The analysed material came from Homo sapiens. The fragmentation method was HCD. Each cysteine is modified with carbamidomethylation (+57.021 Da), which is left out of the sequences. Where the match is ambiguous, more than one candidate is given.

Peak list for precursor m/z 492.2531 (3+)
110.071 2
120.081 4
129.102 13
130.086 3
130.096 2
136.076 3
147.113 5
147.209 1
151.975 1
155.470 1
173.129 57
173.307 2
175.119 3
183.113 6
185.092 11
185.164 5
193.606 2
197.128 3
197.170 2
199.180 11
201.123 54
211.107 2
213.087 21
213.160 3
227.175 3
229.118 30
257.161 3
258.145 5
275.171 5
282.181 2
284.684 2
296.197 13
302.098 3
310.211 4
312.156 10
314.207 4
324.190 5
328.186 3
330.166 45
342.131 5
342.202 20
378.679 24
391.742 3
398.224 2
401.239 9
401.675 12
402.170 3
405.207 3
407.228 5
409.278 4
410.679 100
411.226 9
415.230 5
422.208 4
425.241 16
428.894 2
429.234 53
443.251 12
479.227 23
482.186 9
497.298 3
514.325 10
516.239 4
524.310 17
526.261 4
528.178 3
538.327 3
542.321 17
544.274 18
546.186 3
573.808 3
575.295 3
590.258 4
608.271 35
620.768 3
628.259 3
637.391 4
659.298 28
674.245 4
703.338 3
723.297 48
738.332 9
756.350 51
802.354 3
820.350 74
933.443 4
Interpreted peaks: 147.113 [y1 +K]; 275.171 [y2 +Q]; 422.208 [y3 +M[Oxidation]]; 479.227 [y4 +G]; 608.271 [y5 +E]; 723.297 [y6 +D]; 820.350 [y7 +P]; 410.679 [y7(2+)]; 933.443 [y8 +L]; 201.123 [b2 +TV]; 330.166 [b3 +E]; 429.234 [b4 +V]; 542.321 [b5 +L]; 129.102 [y1-18]; 130.086 [y1-17]; 257.161 [y2-18]; 258.145 [y2-17]; 415.230 [y4-64]; 544.274 [y5-64]; 590.258 [y5-18]; 659.298 [y6-64]; 756.350 [y7-64]; 378.679 [y7-64(2+)]; 401.675 [y7-18(2+)]; 402.170 [y7-17(2+)]; 183.113 [b2-18]; 312.156 [b3-18]; 411.226 [b4-18]; 524.310 [b5-18]; 637.391 [b6-18]; 173.129 [a2]; 401.239 [a4]; 514.325 [a5]; 185.092 [internal PD-28]; 185.164 [internal VL-28]; 199.180 [internal LL-28]; 211.107 [internal VE-18]; 213.087 [internal PD]; 213.160 [internal VL]; 227.175 [internal LL]; 229.118 [internal VE]; 302.098 [internal DEG]; 324.190 [internal EVL-18]; 328.186 [internal VEV]; 342.131 [internal PDE]; 342.202 [internal EVL]; 546.186 [internal PDEGM[Oxidation]]; 674.245 [internal PDEGM[Oxidation]Q]
ID: TVEVLLPDEGM[Oxidation]QK
Estimated probability: 0.99
Alternatives: none in contention
Modifications: oxidation on M11 | Theoretical neutral mass: 1473.7385 Da | Mass error: -0.7 ppm | Matched intensity: 86% | Backbone bonds with an ion: 11 of 12 | Protein match: SEC14-like protein 3 (SEC14L3, Q9UDX4) | Species: Homo sapiens | Measured neutral mass: 1473.737 Da | Order not fixed by the main ion series: T1-V2